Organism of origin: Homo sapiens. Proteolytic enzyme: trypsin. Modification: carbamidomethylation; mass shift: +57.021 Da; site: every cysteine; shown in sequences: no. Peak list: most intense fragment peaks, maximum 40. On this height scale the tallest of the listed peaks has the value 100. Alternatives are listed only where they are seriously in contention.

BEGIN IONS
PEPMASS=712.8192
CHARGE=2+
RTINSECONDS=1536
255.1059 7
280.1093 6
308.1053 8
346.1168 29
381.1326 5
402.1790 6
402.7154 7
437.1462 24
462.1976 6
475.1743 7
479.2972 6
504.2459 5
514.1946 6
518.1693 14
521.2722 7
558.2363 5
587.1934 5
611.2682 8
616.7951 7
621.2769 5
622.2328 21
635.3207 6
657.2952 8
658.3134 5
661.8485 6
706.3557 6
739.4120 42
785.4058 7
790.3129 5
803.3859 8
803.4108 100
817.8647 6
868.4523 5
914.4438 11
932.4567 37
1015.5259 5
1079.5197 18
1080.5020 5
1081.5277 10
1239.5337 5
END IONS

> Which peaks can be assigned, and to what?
[(803.4108, "y7"), (739.4120, "y7-CH4SO"), (932.4567, "y8"), (346.1168, "b3"), (437.1462, "int(CFE)"), (622.2328, "b5"), (1079.5197, "y9"), (914.4438, "y8-H2O"), (308.1053, "int(CF)"), (611.2682, "y10-H2O^2+"), (521.2722, "y4"), (475.1743, "b4-H2O"), (635.3207, "y5"), (706.3557, "y6"), (280.1093, "int(CF-CO)"), (504.2459, "y4-NH3"), (868.4523, "y8-CH4SO"), (558.2363, "int(PANQM[+15.9949])"), (790.3129, "b7"), (1239.5337, "y10"), (1015.5259, "y9-CH4SO")]

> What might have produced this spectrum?
NACFEPANQM[+15.9949]VK (99%)

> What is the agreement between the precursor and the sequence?
A theoretical m/z of 712.8185 puts the error at +1.0 ppm.

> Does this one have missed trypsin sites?
No missed sites.

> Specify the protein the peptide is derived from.
Tubulin alpha-1A chain (TUBA1A, Q71U36), residues 293 to 304 (shared; other genes: 5).